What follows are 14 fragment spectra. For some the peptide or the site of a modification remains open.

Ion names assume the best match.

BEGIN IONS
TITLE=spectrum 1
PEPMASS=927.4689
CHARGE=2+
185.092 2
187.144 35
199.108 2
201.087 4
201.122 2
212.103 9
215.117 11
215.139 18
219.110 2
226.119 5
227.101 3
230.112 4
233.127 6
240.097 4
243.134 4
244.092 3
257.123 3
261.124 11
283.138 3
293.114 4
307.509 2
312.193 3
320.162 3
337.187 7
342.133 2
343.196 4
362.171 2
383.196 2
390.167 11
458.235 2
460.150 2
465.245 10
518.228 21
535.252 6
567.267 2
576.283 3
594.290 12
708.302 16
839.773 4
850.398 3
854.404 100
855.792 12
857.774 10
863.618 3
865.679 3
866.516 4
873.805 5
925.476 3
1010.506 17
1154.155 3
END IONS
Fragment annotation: none
Top hit: unidentified
Precursor neutral mass: 1852.923 Da

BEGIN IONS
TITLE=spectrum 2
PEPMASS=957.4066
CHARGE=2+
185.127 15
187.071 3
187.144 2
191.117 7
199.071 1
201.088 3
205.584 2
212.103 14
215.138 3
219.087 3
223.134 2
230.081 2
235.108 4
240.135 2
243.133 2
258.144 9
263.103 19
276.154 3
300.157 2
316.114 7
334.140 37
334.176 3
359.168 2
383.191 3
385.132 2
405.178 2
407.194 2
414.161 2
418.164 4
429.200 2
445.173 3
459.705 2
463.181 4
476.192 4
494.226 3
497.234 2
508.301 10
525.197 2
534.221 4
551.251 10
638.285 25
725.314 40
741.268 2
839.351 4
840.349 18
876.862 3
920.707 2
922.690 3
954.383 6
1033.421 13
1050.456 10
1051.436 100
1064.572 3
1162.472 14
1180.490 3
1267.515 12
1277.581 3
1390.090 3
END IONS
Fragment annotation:
276.154  y2
407.194  y3
494.226  y4
551.251  y5
638.285  y6
725.314  y7
839.351  y8
954.383  y9
1051.436  y10
1180.490  y11
1267.515  y12
185.127  b2
258.144  y2-18
534.221  y5-17
1033.421  y10-18
1162.472  y11-18
187.071  int. DA
201.088  int. AE
235.108  int. FD-28
263.103  int. FD
316.114  int. DAE
334.140  int. AFD
405.178  int. AFDA
414.161  int. PN[Deamidated]NS
463.181  int. FDAE
Top hit: IAFDAESEPN[Deamidated]NSSGSMEK
Estimated confidence: 0.70
Next best: IAFDAESEPNN[Deamidated]SSGSMEK (0.30)
The site of the modification is ambiguous.
Precursor neutral mass: 1912.799 Da

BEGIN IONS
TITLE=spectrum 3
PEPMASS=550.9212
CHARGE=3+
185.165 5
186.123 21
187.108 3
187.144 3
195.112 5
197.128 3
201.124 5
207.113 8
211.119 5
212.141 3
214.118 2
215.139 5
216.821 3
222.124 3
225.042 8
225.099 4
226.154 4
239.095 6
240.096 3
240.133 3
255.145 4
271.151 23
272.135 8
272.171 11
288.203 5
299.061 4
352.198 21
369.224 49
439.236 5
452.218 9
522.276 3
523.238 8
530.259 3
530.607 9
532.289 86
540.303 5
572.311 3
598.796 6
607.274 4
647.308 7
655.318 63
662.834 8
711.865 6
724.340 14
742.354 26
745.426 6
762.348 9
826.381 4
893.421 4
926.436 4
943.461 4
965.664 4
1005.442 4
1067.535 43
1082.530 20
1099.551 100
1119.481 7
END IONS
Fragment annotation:
272.171  y2
369.224  y3
532.289  y4
647.308  y5
762.348  y6
271.151  b2
439.236  b4
655.318  b6
742.354  b7
1119.481  b10
255.145  y2-17
352.198  y3-17
211.119  b4-18^2
522.276  b5-18
724.340  b7-18
195.112  int. PP
Top hit: [Carbamyl]-ARPATDSFDDYPPR
Estimated confidence: 0.85
Next best: something else (0.15)
PTMs: carbamylation on the N-terminus; Theoretical neutral mass: 1649.7434 Da; Share of listed intensity explained: 49%; Backbone bonds with an ion: 9 of 13; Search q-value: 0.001; Precursor neutral mass: 1649.742 Da

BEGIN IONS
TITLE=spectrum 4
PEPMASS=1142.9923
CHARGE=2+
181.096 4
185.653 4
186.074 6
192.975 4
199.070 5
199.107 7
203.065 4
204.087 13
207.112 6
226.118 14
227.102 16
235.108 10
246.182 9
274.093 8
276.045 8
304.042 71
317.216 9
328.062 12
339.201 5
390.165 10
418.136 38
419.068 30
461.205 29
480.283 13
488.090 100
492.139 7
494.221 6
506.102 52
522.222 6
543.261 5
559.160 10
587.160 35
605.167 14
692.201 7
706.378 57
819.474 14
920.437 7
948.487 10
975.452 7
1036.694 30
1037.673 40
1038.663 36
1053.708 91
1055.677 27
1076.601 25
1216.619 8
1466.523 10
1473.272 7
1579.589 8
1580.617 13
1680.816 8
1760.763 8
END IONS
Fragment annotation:
246.182  y2
317.216  y3
480.283  y4
706.378  y6
819.474  y7
1076.601  y9
1680.816  y14
304.042  b2
419.068  b3
506.102  b4
605.167  b5
692.201  b6
1466.523  b12
1579.589  b13
488.090  b4-18
587.160  b5-18
276.045  a2
199.107  int. PE-28
203.065  int. DS
207.112  int. YA-28
227.102  int. PE
235.108  int. YA
390.165  int. PEY
461.205  int. PEYA
492.139  int. SEDC[Carbamidomethyl]
Top hit: C[Pyro-carbamidomethyl]C[Carbamidomethyl]DSVSEDC[Carbamidomethyl]IKELPEYAVK
Estimated confidence: 0.90
Next best: none close
PTMs: cyclised carbamidomethylation on C1, carbamidomethylation on C2 and carbamidomethylation on C9; Theoretical neutral mass: 2283.9698 Da; Share of listed intensity explained: 57%; Backbone bonds with an ion: 11 of 18; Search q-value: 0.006; Precursor neutral mass: 2283.970 Da

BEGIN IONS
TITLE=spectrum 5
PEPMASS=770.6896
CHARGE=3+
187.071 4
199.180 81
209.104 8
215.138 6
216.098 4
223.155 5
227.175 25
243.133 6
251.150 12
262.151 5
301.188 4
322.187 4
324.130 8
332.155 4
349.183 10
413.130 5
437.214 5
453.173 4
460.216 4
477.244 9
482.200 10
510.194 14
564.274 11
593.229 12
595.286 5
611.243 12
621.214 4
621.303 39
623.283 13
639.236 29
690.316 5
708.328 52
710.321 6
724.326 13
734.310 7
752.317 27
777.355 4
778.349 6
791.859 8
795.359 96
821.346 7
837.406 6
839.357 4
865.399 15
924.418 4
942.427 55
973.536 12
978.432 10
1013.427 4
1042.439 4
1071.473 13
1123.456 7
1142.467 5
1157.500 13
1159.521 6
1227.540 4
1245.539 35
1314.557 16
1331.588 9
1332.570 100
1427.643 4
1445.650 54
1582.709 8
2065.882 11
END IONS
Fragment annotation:
262.151  y2
349.183  y3
477.244  y4
564.274  y5
708.328  y7
795.359  y8
942.427  y9
1071.473  y10
1245.539  y12
1332.570  y13
1445.650  y14
1582.709  y15
791.859  y15^2
1042.439  y20^2
227.175  b2
865.399  b8
332.155  y3-17
460.216  y4-17
690.316  y7-18
777.355  y8-18
924.418  y9-18
1314.557  y13-18
1427.643  y14-18
2065.882  y20-18
199.180  a2
837.406  a8
187.071  int. EG
209.104  int. AH
215.138  int. LE-28
216.098  int. SQ
223.155  int. HL-28
243.133  int. LE
251.150  int. HL
322.187  int. AHL
324.130  int. DAH
437.214  int. DAHL
453.173  int. EDAH
Top hit: LLEGEDAHLSSSQ[Deamidated]FSSGSQSSR
Estimated confidence: 0.98
Next best: none close
PTMs: deamidation on Q13; Theoretical neutral mass: 2309.0408 Da; Share of listed intensity explained: 71%; Backbone bonds with an ion: 13 of 21; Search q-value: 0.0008; Precursor neutral mass: 2309.047 Da

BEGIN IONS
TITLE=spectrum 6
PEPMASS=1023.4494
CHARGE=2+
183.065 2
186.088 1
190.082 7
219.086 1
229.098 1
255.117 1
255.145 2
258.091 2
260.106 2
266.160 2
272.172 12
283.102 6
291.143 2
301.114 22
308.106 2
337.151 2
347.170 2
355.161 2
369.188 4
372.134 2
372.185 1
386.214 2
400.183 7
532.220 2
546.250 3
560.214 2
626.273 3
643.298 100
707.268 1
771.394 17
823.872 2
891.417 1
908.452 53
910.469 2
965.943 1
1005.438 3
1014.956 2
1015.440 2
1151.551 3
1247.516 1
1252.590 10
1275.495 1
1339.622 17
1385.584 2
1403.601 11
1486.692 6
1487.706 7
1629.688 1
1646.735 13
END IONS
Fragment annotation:
272.172  y2
386.214  y3
546.250  y4
643.298  y5
771.394  y6
908.452  y7
1151.551  y9
1252.590  y10
1339.622  y11
1486.692  y12
1646.735  y13
823.872  y13^2
965.943  y16^2
301.114  b3
400.183  b4
560.214  b5
1275.495  b11
1403.601  b12
255.145  y2-17
369.188  y3-17
626.273  y5-17
891.417  y7-17
1629.688  y13-17
283.102  b3-18
1385.584  b12-18
372.185  a4
532.220  a5
1247.516  a11
1014.956  precursor-17^2
186.088  int. GQ
258.091  int. PC[Carbamidomethyl]
260.106  int. VC[Carbamidomethyl]
266.160  int. HK
308.106  int. C[Carbamidomethyl]F
372.134  int. PC[Carbamidomethyl]N
1487.706  y12+i
Top hit: N[Deamidated]GQVC[Carbamidomethyl]FSTQDHKPC[Carbamidomethyl]NPR
Estimated confidence: 0.98
Next best: none close
PTMs: deamidation on N1, carbamidomethylation on C5 and carbamidomethylation on C14; Theoretical neutral mass: 2044.8843 Da; Share of listed intensity explained: 92%; Backbone bonds with an ion: 13 of 16; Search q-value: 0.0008; Precursor neutral mass: 2044.884 Da

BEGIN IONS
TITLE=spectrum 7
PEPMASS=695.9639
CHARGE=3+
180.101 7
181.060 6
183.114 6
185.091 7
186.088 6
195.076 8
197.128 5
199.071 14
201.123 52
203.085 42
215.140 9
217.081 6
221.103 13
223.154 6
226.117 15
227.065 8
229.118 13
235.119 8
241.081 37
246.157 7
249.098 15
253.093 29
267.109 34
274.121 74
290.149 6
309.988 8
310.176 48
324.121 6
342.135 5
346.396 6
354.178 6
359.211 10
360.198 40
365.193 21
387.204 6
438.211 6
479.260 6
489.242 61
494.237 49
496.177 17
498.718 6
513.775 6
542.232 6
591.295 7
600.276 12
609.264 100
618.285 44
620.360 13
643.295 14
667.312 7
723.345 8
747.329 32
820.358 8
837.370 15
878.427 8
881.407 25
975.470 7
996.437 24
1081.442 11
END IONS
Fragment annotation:
365.193  y2
494.237  y3
609.264  y4
881.407  y7
996.437  y8
498.718  y8^2
Top hit: AVEHM[Oxidation]FETEDGSKDEW[Trp->Kynurenin]R
Estimated confidence: 0.40
Next best: something else (0.60)
Precursor neutral mass: 2084.870 Da

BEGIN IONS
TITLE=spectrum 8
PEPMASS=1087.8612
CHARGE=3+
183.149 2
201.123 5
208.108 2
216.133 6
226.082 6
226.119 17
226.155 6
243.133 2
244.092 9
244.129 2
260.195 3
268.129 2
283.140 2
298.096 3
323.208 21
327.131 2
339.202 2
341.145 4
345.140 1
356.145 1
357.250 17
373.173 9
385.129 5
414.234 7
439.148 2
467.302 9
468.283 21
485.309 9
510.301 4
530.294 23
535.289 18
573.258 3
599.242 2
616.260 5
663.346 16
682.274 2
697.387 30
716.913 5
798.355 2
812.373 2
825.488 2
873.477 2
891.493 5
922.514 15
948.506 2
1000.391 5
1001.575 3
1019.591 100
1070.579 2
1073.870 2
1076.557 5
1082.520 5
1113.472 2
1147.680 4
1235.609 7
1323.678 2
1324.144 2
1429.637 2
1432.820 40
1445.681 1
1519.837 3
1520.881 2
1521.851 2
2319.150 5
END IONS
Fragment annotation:
260.195  y2
357.250  y3
485.309  y4
697.387  y6
825.488  y7
1019.591  y9
510.301  y9^2
1147.680  y10
1432.820  y13
716.913  y13^2
1519.837  y14
1323.678  y23^2
244.129  b2
373.173  b3
616.260  b5
467.302  y4-18
468.283  y4-17
1001.575  y9-18
226.119  b2-18
599.242  b5-17
812.373  b7-18
1113.472  b19-17^2
216.133  a2
226.082  int. EN-18
226.155  int. KP
243.133  int. LE
244.092  int. EN
298.096  int. C[Carbamidomethyl]H
323.208  int. KPP
327.131  int. NET-18
339.202  int. QPL
341.145  int. PDQ
345.140  int. NET
385.129  int. C[Carbamidomethyl]HS
414.234  int. PTSK
535.289  int. PPKPD
663.346  int. PPKPDQ
Top hit: [Carbamyl]-SLENETLNKEEDC[Carbamidomethyl]HSPTSKPPKPDQPLK
Estimated confidence: 0.40
Next best: something else (0.60)
Precursor neutral mass: 3260.562 Da

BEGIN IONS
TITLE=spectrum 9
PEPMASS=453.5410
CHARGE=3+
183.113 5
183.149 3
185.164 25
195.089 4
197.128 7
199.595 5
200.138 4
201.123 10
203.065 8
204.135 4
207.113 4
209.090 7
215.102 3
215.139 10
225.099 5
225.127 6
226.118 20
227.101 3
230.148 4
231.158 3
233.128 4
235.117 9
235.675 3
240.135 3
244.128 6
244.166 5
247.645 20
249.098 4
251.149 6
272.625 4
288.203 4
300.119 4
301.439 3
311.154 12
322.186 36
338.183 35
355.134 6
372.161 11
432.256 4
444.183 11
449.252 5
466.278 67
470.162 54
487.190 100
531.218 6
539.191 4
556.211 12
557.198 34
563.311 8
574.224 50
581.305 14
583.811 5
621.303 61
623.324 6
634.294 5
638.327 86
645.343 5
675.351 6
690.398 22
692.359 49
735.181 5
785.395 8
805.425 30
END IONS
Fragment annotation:
338.183  y2
466.278  y3
581.305  y4
638.327  y5
785.395  y6
372.161  b3
487.190  b4
574.224  b5
449.252  y3-17
225.127  y3-17^2
621.303  y5-17
311.154  y5-17^2
355.134  b3-17
470.162  b4-17
556.211  b5-18
557.198  b5-17
203.065  int. DS
244.128  int. DK
Top hit: [Carbamyl]-RGDDSFGDKYR
Estimated confidence: 0.85
Next best: something else (0.15)
PTMs: carbamylation on the N-terminus; Theoretical neutral mass: 1357.6011 Da; Share of listed intensity explained: 59%; Backbone bonds with an ion: 7 of 10; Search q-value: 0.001; Precursor neutral mass: 1357.601 Da

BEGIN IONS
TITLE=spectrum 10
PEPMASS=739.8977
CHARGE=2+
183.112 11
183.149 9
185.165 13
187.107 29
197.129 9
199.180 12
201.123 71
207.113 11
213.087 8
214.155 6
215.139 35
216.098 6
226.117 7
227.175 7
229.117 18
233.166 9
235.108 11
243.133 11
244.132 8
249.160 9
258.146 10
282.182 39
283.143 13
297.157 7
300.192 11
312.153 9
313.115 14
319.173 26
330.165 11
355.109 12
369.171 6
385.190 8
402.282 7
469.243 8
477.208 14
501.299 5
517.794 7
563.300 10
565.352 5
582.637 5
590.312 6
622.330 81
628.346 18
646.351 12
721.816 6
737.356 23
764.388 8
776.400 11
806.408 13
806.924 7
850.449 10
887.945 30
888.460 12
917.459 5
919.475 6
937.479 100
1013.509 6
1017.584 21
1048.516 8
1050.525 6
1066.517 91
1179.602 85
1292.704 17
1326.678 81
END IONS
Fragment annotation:
622.330  y4
737.356  y5
850.449  y6
937.479  y7
469.243  y7^2
1066.517  y8
1179.602  y9
590.312  y9^2
1292.704  y10
187.107  b2
300.192  b3
477.208  y3-17
919.475  y7-18
1048.516  y8-18
282.182  b3-18
183.112  int. SI-18
199.180  int. IL-28
201.123  int. SI
215.139  int. LE-28
227.175  int. IL
229.117  int. LD
243.133  int. LE
312.153  int. LES-18
330.165  int. LES
Top hit: VSILESLDKW[Trp->Kynurenin]ER
Estimated confidence: 0.85
Next best: something else (0.15)
PTMs: oxidation to kynurenine on W10; Theoretical neutral mass: 1477.7777 Da; Share of listed intensity explained: 60%; Backbone bonds with an ion: 7 of 11; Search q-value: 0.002; Precursor neutral mass: 1477.781 Da

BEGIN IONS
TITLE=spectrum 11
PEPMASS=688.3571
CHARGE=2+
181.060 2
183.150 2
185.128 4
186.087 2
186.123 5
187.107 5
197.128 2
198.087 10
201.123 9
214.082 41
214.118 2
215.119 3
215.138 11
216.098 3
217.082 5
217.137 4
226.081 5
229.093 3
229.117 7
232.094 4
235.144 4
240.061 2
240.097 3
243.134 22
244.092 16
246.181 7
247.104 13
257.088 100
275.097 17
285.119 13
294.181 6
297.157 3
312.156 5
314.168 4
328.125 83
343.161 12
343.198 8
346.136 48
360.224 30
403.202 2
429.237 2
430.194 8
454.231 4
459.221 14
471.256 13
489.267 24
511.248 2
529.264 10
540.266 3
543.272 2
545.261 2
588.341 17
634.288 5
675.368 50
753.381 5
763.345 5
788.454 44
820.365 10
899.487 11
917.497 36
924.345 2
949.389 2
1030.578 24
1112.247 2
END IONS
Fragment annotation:
246.181  y2
360.224  y3
489.267  y4
588.341  y5
675.368  y6
788.454  y7
917.497  y8
1030.578  y9
275.097  b3
346.136  b4
459.221  b5
343.198  y3-17
471.256  y4-18
899.487  y8-18
257.088  b3-18
328.125  b4-18
247.104  a3
185.128  int. AL
186.123  int. NV-28
187.107  int. SV
198.087  int. GSA-18
201.123  int. LS
214.118  int. NV
215.138  int. LE-28
216.098  int. GSA
226.081  int. EN-18
229.117  int. VE
243.134  int. LE
244.092  int. EN
343.161  int. VEN
429.237  int. ELSV
430.194  int. SVEN
Top hit: [Carbamyl]-SGSALELSVENVK
Estimated confidence: 0.90
Next best: none close
PTMs: carbamylation on the N-terminus; Theoretical neutral mass: 1374.6991 Da; Share of listed intensity explained: 80%; Backbone bonds with an ion: 9 of 12; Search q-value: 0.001; Precursor neutral mass: 1374.700 Da

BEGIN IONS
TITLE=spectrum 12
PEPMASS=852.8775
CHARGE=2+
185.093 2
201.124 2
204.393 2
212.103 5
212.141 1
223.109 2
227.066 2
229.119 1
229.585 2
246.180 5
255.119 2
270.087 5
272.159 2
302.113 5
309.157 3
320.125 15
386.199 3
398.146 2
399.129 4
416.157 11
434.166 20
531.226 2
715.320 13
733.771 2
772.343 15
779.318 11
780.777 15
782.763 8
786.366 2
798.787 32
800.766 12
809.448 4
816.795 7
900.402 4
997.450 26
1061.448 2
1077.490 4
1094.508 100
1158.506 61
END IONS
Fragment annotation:
779.318  y6
1061.448  y9
531.226  y9^2
1158.506  y10
320.125  b2
434.166  b3
1094.508  b10
715.320  y6-64
900.402  y8-64
997.450  y9-64
302.113  b2-18
416.157  b3-18
1077.490  b10-17
212.103  int. PN
309.157  int. PPN
Top hit: EW[Trp->Kynurenin]NLPPNAPAC[Carbamidomethyl]M[Oxidation]ER
Estimated confidence: 0.40
Next best: something else (0.60)
Precursor neutral mass: 1703.740 Da

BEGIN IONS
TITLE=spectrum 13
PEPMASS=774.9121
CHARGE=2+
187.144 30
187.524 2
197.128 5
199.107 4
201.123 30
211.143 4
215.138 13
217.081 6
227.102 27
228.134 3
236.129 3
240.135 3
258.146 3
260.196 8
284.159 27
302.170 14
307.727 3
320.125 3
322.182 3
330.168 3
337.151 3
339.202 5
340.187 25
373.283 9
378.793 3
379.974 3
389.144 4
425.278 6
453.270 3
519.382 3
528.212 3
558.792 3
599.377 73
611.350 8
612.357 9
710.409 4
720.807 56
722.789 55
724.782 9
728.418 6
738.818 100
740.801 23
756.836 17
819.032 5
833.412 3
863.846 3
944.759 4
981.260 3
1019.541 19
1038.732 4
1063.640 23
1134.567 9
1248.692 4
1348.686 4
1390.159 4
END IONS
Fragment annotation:
260.196  y2
373.283  y3
599.377  y5
728.418  y6
1019.541  y8
1134.567  y9
1348.686  y11
201.123  b2
302.170  b3
710.409  y6-18
284.159  b3-18
330.168  int. TLD
340.187  int. PEL
453.270  int. PELL
Top hit: SLTLDTW[Trp->Kynurenin]EPELLK
Estimated confidence: 0.90
Next best: none close
PTMs: oxidation to kynurenine on W7; Theoretical neutral mass: 1547.8083 Da; Share of listed intensity explained: 33%; Backbone bonds with an ion: 8 of 12; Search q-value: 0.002; Precursor neutral mass: 1547.810 Da

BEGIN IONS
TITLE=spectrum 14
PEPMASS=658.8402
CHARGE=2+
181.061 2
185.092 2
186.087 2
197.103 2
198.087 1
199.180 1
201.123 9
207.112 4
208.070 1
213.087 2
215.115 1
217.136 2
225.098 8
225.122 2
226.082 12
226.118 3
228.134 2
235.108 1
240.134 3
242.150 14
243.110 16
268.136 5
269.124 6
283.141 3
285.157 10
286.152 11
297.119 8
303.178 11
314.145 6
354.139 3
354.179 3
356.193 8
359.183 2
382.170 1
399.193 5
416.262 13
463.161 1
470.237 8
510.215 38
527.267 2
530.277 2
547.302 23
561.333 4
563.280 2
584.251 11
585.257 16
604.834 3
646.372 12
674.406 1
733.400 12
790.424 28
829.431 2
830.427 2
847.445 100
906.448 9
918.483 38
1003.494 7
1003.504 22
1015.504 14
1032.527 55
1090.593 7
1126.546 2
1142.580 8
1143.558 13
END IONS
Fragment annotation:
303.178  y2
416.262  y3
547.302  y4
646.372  y5
733.400  y6
790.424  y7
847.445  y8
918.483  y9
1032.527  y10
285.157  b2
470.237  b4
286.152  y2-17
530.277  y4-17
829.431  y8-18
830.427  y8-17
1015.504  y10-17
1143.558  y11-17
382.170  b3-17
186.087  int. NA
215.115  int. QN-28
242.150  int. IQ
243.110  int. QN
314.145  int. QNA
Top hit: [Carbamyl]-IQNAGGSVMIQR
Estimated confidence: 0.85
Next best: something else (0.15)
PTMs: carbamylation on the N-terminus; Theoretical neutral mass: 1315.6667 Da; Share of listed intensity explained: 63%; Backbone bonds with an ion: 9 of 11; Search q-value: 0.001; Precursor neutral mass: 1315.666 Da

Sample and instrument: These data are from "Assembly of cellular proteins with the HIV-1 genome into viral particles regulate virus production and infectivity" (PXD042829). The analysed material came from Homo sapiens. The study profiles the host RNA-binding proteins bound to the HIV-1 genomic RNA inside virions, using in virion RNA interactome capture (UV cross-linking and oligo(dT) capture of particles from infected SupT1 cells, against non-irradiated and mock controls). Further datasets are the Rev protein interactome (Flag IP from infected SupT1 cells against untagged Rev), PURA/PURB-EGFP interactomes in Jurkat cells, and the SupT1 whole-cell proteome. Enzymatic digestion was performed using trypsin. The instrument was Q Exactive. Fragment peaks have been charge-reduced to 1+ wherever their charge could be determined.